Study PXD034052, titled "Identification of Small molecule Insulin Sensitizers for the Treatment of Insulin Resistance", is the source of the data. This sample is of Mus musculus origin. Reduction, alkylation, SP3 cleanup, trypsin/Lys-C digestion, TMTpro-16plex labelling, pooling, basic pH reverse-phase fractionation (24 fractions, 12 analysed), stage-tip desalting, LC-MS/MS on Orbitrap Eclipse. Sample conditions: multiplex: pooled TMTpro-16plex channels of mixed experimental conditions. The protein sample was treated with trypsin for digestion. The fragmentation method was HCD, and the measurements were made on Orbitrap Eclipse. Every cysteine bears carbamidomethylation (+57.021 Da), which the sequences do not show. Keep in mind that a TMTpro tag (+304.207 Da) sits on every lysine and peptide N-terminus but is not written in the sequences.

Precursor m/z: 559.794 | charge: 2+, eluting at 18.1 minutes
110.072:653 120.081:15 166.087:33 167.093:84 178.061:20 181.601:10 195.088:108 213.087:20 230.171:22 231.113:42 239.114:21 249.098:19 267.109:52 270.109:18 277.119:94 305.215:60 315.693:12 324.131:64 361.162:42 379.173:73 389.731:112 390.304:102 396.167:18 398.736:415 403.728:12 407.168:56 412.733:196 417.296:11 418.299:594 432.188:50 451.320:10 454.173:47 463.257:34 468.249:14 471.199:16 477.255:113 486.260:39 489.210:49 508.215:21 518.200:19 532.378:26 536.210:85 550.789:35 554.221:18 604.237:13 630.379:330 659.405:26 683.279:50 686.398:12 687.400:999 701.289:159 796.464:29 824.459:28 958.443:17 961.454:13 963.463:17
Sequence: LPDGHEF
Match probability: 99%
Modifications: only the fixed ones
Chemical formula: C45[13C]7H76N10[15N]2O15
Bonds covered: 6 of 6
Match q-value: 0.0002
Species: Mus musculus
Order taken from the database: none
Explained peaks:
687.400	b4+
110.072	immonium H
418.299	b1+
630.379	b3+
412.733	b5++
701.289	y6+
477.255	b6++
195.088	internal GH
390.304	a1+
277.119	y2-H2O+
536.210	internal PDGHE
167.093	internal GH-CO
324.131	internal GHE
305.215	intact tag
407.168	internal PDGH
267.109	internal HE
432.188	y3+
683.279	y6-H2O+
489.210	y4+
550.789	precursor-H2O++
166.087	y1+
796.464	a5+
824.459	b5+
659.405	a4+
239.114	internal HE-CO
213.087	internal PD
249.098	internal HE-H2O
270.109	internal PDG
471.199	y4-H2O+
120.081	immonium F
468.249	b6-H2O++
604.237	y5+
403.728	b5-H2O++